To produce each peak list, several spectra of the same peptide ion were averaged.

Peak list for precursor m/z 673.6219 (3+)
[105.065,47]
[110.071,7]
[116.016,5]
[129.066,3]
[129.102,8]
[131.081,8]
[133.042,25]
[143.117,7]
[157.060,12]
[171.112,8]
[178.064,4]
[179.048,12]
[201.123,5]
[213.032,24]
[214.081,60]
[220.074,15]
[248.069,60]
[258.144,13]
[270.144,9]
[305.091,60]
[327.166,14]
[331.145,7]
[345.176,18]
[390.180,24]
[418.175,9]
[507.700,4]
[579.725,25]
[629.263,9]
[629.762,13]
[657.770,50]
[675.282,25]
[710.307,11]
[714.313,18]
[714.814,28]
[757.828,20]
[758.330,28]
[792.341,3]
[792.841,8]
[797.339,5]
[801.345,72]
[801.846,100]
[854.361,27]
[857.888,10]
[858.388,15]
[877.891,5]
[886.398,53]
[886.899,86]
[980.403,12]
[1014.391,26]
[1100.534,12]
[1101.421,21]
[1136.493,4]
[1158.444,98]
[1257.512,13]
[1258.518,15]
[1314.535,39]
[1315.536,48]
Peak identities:
179.048: y1 +C(cam)
710.307: y5
797.339: y6 +S
854.361: y7 +G
1014.391: y8 +C(cam)
507.700: y8++
1101.421: y9 +S
1158.444: y10 +G
579.725: y10++
1257.512: y11 +V
629.263: y11++
1314.535: y12 +G
657.770: y12++
714.313: y13++ +L
757.828: y14++ +S
801.345: y15++ +S
857.888: y16++ +I
886.398: y17++ +G
248.069: b2 +SC(cam)
305.091: b3 +G
418.175: b4 +I
792.341: y15-H2O++
877.891: y17-NH3++
220.074: a2
390.180: a4
143.117: int. GI-CO
171.112: int. GI
201.123: int. IS
258.144: int. GIS
331.145: int. C(cam)GI
345.176: int. GISS
133.042: imm(C(cam))
629.762: y11++ isotope
714.814: y13++ isotope
758.330: y14++ isotope
801.846: y15++ isotope
858.388: y16++ isotope
886.899: y17++ isotope
1258.518: y11 isotope
1315.536: y12 isotope
Sequence: SC(cam)GISSLGVGSC(cam)GSSC(cam)RKC(cam)
Match confidence: 99%
Modified residues: carbamidomethylation on C2, carbamidomethylation on C12, carbamidomethylation on C16 and carbamidomethylation on C19
Bonds covered: 14 of 18
Source protein: Keratin, type II cuticular Hb1 (KRT81, Q14533)
Protein positions: 487-505
Taxon: Homo sapiens
Order not shown by the fragments: S1-C2, S15-K18

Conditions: Sample species: Homo sapiens. Precursors were fragmented using HCD.